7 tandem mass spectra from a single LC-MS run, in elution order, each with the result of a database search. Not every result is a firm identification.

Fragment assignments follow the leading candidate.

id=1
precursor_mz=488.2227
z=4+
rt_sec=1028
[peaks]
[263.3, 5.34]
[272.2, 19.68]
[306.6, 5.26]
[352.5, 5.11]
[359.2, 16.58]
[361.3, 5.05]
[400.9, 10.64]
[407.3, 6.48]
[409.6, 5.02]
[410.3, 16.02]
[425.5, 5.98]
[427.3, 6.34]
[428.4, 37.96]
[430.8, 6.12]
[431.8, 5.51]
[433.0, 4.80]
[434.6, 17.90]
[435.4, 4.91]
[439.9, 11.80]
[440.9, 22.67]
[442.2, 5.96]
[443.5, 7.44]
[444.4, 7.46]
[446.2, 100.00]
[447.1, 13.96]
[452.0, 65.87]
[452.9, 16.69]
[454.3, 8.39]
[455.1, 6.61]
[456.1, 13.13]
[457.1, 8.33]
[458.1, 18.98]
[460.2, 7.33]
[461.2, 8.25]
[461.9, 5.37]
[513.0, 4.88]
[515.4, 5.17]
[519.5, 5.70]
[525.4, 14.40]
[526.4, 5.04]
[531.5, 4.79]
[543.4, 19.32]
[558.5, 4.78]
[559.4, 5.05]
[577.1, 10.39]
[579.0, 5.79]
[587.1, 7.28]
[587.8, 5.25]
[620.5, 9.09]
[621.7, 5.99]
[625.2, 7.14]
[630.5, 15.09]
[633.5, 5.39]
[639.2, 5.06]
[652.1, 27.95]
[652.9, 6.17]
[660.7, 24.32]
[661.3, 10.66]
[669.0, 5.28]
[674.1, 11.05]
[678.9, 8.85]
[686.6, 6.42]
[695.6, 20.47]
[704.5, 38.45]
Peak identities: y3+ = 359.2, y4+ = 446.2, y5+ = 543.4, y6+ = 630.5, y9++ = 452.0, b14++ = 660.7, b15++ = 704.5, y4+ isotope = 447.1
Match: Q[Deamidated]SLGHGQ[Deamidated]HGSGSGQSPSPSR - about even, 45%; else Q[Deamidated]SLGHGQHGSGSGQ[Deamidated]SPSPSR - less likely, 20%; else QSLGHGQ[Deamidated]HGSGSGQ[Deamidated]SPSPSR - less likely, 15%; else something else - less likely, 20%
The site of the modification is ambiguous.
From protein: Hornerin (HRNR, Q86YZ3); Observed mass: 1948.862 Da

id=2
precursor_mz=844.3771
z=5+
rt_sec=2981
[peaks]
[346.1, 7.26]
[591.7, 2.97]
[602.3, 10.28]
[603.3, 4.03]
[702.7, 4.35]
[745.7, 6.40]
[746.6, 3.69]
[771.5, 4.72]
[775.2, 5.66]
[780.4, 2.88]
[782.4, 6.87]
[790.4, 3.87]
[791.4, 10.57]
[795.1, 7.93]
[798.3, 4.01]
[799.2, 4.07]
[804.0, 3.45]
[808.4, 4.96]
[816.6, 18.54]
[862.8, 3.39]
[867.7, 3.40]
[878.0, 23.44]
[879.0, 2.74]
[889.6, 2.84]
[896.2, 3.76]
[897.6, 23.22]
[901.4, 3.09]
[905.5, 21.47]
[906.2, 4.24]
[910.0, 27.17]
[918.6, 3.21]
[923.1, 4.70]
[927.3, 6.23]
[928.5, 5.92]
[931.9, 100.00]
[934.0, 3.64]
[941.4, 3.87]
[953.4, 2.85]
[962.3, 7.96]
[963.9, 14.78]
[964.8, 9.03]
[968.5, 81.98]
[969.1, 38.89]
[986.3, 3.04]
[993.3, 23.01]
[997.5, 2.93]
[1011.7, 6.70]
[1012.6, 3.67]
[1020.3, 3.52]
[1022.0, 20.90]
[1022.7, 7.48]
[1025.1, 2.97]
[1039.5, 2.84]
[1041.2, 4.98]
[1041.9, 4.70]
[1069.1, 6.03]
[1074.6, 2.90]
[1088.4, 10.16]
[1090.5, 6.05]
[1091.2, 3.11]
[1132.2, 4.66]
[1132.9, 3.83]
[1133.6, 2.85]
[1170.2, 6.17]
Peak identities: y5+ = 602.3, y19++ = 1011.7, y20++ = 1069.1, y25+++ = 897.6, b3+ = 346.1, b8+ = 953.4, y30+++ or b19-H2O++ = 1088.4, y5+ isotope = 603.3
Match: MDVFSQNMFC[Carbamidomethyl]AGHPSLKQDAC[Carbamidomethyl]QGDSGGVFAVRDPNTDR with an M+3 precursor - about even, 55%; else MDVFSQNMFC[Carbamidomethyl]AGHPSLKQDAC[Carbamidomethyl]QGDSGGVFAVRDPN[Deamidated]TDR with an M+2 precursor - less likely, 25%; else something else - less likely, 20%
Either deamidation, or the instrument picked a heavier isotope.
Observed mass: 4216.849 Da (M+3 peak)

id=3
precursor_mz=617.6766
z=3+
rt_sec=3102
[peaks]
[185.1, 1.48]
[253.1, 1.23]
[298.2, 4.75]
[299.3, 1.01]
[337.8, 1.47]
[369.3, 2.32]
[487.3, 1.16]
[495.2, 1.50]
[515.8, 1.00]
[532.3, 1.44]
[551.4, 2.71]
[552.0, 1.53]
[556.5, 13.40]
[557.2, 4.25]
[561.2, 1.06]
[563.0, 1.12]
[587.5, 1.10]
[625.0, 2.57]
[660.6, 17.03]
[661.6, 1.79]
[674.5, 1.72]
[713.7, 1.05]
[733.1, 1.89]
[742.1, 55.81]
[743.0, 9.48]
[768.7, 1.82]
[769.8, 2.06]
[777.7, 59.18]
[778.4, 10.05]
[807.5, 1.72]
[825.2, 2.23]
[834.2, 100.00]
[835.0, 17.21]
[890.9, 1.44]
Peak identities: y10++ = 551.4, y11++ = 625.0, y12++ = 660.6, y13++ = 742.1, y14++ = 777.7, y15++ = 834.2, y15+++ = 556.5, b3+ = 298.2, b4+ = 369.3, y15-H2O++ = 825.2
Match: ALLAYAFALAGN[Deamidated]QDKRK - highly likely, 90%
PTMs: deamidation on N12; Elemental formula: C84H135N23O24; From protein: Alpha-2-macroglobulin (A2M, P01023); Observed mass: 1850.008 Da

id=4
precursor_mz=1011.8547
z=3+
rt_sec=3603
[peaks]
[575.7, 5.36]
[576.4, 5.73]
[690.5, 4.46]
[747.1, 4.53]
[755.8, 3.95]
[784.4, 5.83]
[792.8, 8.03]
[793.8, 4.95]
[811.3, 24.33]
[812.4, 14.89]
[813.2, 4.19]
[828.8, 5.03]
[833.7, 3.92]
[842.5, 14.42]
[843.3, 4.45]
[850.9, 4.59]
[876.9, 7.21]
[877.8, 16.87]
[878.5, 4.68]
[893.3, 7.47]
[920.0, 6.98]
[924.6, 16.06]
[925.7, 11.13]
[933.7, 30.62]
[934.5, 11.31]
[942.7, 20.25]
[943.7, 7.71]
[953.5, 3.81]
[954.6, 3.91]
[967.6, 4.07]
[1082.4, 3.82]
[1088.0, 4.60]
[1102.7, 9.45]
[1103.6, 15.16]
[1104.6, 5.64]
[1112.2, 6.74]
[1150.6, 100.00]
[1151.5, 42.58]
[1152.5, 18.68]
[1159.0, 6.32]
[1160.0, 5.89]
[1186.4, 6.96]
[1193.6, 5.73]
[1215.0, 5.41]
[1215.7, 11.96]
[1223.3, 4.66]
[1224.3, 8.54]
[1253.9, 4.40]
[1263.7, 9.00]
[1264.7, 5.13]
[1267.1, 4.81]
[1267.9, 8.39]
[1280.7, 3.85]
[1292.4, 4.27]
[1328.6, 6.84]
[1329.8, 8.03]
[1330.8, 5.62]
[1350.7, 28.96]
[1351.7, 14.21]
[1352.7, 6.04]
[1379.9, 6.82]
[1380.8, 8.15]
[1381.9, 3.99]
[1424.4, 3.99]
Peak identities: y7+ = 811.3, y8+ = 924.6, y10+ = 1150.6, y11+ = 1263.7, y12+ = 1350.7, y24++ = 1379.9, b9+ = 1102.7, b10+ = 1215.7, b11+ = 1328.6, b13++ = 792.8, b14++ = 842.5, b16++ = 942.7, b19++ = 1112.2, b22++ = 1253.9, b16-H2O++ = 933.7, y7+ isotope = 812.4, y8+ isotope = 925.7, y10+ isotope = 1151.5, y11+ isotope = 1264.7, y12+ isotope = 1351.7
Match: FQVDN[Deamidated]NNRLLLQQVSLPELPGEYSMK - about even, 45%; else FQVDNNN[Deamidated]RLLLQQVSLPELPGEYSMK - less likely, 20%; else FQ[Deamidated]VDNNNRLLLQQVSLPELPGEYSMK - less likely, 15%; else FQVDNN[Deamidated]NRLLLQQVSLPELPGEYSMK - less likely, 10%
The site of the modification is ambiguous.
From protein: Alpha-2-macroglobulin (A2M, P01023); Observed mass: 3032.542 Da

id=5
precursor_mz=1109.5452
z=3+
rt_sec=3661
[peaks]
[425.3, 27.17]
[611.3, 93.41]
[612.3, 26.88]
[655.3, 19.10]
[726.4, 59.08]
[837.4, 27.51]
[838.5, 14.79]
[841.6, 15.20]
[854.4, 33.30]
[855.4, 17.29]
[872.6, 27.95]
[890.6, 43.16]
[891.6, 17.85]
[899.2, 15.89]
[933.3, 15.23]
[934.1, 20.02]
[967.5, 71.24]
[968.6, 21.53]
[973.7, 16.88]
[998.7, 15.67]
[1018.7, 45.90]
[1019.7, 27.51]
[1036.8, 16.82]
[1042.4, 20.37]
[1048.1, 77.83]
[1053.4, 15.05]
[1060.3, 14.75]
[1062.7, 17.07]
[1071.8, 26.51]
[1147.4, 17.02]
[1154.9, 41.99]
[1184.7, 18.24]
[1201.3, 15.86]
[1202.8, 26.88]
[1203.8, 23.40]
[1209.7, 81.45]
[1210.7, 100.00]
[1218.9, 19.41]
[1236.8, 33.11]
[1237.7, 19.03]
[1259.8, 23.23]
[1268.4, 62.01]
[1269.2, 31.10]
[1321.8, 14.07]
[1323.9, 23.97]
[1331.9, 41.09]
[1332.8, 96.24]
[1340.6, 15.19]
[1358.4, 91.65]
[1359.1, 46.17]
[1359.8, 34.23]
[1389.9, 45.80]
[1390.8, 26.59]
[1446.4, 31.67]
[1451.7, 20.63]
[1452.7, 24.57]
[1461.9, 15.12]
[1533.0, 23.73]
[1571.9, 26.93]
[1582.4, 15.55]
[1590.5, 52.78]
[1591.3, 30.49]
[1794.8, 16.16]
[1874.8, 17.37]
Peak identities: y3+ = 425.3, y4+ = 611.3, y5+ = 726.4, y6+ = 854.4, y7+ = 967.5, y9+ = 1210.7, y11+ = 1452.7, y13++ = 841.6, y15++ = 934.1, y16++ = 998.7, y19++ = 1154.9, y22++ = 1332.8, y26++ = 1571.9, b8+ = 890.6, b9+ = 1018.7, b11+ = 1202.8, b12+ = 1331.9, b17+ = 1874.8, b24++ = 1359.1, b25++ = 1451.7, y6-NH3+ = 837.4, y10-H2O+ = 1321.8, y21-H2O++ = 1259.8, y22-H2O++ = 1323.9, b8-H2O+ = 872.6, b10-H2O+ = 1071.8, b11-H2O+ = 1184.7, y4+ isotope = 612.3, y6-NH3+ isotope = 838.5, y6+ isotope = 855.4, b8+ isotope = 891.6, y7+ isotope = 968.6, b9+ isotope = 1019.7, b11+ isotope = 1203.8
Match: LASYLDKVQALEEANNDLEN[Deamidated]KIQDWYDK - about even, 40%; else LASYLDKVQALEEANNDLENKIQDWYDK with an M+1 precursor - less likely, 20%; else LASYLDKVQALEEANNDLENKIQ[Deamidated]DWYDK - less likely, 15%; else LASYLDKVQALEEANN[Deamidated]DLENKIQDWYDK - less likely, 10%
From protein: Keratin, type I cytoskeletal 9 (KRT9, P35527); Observed mass: 3325.614 Da

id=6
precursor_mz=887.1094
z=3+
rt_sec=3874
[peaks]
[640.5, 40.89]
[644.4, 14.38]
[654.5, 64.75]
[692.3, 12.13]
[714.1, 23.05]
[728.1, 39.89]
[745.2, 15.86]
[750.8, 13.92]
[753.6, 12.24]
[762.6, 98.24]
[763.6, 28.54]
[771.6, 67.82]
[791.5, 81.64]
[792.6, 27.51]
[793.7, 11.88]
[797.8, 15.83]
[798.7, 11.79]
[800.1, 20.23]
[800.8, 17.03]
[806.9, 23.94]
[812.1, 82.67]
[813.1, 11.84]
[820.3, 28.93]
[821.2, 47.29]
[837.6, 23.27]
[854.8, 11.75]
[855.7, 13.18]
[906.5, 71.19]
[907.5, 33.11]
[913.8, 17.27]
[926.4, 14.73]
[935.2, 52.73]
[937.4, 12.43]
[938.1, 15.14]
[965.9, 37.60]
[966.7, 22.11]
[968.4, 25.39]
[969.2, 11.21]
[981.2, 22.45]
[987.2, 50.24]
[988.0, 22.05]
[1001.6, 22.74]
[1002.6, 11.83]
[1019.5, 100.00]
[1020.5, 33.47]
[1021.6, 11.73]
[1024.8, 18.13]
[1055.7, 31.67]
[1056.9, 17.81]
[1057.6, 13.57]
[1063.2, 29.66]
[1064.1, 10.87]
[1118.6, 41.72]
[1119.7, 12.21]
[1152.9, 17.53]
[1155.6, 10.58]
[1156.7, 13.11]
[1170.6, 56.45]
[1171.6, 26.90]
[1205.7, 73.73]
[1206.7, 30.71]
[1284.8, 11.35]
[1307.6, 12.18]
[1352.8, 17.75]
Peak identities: y5+ = 644.4, y6+ = 791.5, y7+ = 906.5, y8+ = 1019.5, y9+ = 1118.6, y10+ = 1205.7, y11+ = 1352.8, y16++ = 981.2, y19++ = 1152.9, b9+ = 1055.7, b10+ = 1170.6, b11+ = 1307.6, b11++ = 654.5, b12++ = 728.1, b13++ = 771.6, b14++ = 821.2, b16++ = 935.2, y8-H2O+ = 1001.6, b13-H2O++ = 762.6, b14-H2O++ = 812.1, y6+ isotope = 792.6, y7+ isotope = 907.5, y8+ isotope = 1020.5, b9+ isotope = 1056.9, y9+ isotope = 1119.7, b10+ isotope = 1171.6, y10+ isotope = 1206.7
Match: T[Formyl]ILDDLRAEDHFSVIDFNQNIR - about even, 45%; else [Formyl]-TILDDLRAEDHFSVIDFNQNIR - less likely, 35%; else something else - less likely, 20%
The site of the modification is ambiguous.
From protein: Inter-alpha-trypsin inhibitor heavy chain H2 (ITIH2, P19823); Observed mass: 2658.306 Da

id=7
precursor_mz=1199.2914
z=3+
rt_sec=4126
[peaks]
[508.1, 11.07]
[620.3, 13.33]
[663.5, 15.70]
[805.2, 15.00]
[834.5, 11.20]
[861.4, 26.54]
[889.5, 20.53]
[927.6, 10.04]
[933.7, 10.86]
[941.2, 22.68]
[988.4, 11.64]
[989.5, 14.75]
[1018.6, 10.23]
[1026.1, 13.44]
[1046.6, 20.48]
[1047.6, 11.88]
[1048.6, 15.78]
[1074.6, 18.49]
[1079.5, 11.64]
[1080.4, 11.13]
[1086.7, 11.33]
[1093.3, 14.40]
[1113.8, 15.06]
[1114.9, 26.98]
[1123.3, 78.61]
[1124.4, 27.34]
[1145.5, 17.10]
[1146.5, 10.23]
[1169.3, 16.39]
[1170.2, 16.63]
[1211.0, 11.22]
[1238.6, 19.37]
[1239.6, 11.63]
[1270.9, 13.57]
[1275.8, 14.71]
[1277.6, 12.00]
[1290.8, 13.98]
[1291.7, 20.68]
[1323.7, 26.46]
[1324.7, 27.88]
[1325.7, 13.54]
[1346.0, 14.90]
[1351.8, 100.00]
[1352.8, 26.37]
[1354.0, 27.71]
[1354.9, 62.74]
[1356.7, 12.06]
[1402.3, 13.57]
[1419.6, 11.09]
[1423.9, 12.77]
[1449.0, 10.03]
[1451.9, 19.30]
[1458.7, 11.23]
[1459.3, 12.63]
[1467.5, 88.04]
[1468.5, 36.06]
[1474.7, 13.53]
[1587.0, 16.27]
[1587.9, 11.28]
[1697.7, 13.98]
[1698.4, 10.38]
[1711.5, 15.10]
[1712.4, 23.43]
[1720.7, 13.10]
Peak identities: y5+ = 620.3, y7+ = 834.5, y8+ = 933.7, y9+ = 1046.6, y14+ = 1587.0, y18++ = 1026.1, y19++ = 1074.6, y20++ = 1123.3, y26++ = 1467.5, b6+ = 663.5, b8+ = 889.5, b9+ = 988.4, b11+ = 1238.6, b12+ = 1351.8, b17++ = 941.2, b23++ = 1275.8, b31++ = 1711.5, y9+ isotope = 1047.6, b11+ isotope = 1239.6, b12+ isotope = 1352.8, y14+ isotope = 1587.9
Match: SGNTFRPEVHLLPPPSEELALNELVTLTC[Carbamidomethyl]LAR + a sodium ion in place of a proton (+21.982 Da) (site open) - highly likely, 90%
Observed mass: 3594.852 Da

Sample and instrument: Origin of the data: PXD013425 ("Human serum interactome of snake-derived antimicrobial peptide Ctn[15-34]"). In terms of species, the sample is from Homo sapiens. Enzymatic digestion was performed using trypsin. Tandem mass spectra were obtained on LTQ Orbitrap Velos by means of CID fragmentation. The fragment scans are low resolution (about ±0.5 m/z).